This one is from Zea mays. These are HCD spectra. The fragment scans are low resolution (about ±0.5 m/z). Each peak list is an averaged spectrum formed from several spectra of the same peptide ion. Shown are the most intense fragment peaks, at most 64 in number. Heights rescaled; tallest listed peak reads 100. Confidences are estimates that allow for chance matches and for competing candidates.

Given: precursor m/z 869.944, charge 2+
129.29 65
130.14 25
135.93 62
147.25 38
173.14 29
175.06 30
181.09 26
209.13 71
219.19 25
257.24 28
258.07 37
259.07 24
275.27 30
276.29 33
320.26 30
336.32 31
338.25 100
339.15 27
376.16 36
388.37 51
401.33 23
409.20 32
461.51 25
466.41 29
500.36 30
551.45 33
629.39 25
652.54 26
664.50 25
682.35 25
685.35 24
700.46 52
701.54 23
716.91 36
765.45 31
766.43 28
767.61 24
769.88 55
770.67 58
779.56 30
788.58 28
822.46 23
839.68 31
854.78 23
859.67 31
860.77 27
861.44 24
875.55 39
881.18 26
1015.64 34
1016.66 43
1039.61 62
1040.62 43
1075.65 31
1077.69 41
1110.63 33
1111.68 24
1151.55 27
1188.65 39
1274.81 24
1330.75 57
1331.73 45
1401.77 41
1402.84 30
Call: TVHAGYAPYDLYLQK
Probability: 99%
Elemental formula: C82H119N19O23
Ions assigned: 147.25 = y1; 275.27 = y2; 388.37 = y3; 551.45 = y4; 664.50 = y5; 779.56 = y6; 1039.61 = y8; 1110.63 = y9; 1330.75 = y11; 1401.77 = y12; 769.88 = y13²⁺; 338.25 = b3; 409.20 = b4; 466.41 = b5; 629.39 = b6; 700.46 = b7; 1075.65 = b10; 1188.65 = b11; 257.24 = y2-H2O; 320.26 = b3-H2O; 682.35 = b7-H2O; 173.14 = a2; 1040.62 = y8 13C; 1111.68 = y9 13C; 1331.73 = y11 13C; 1402.84 = y12 13C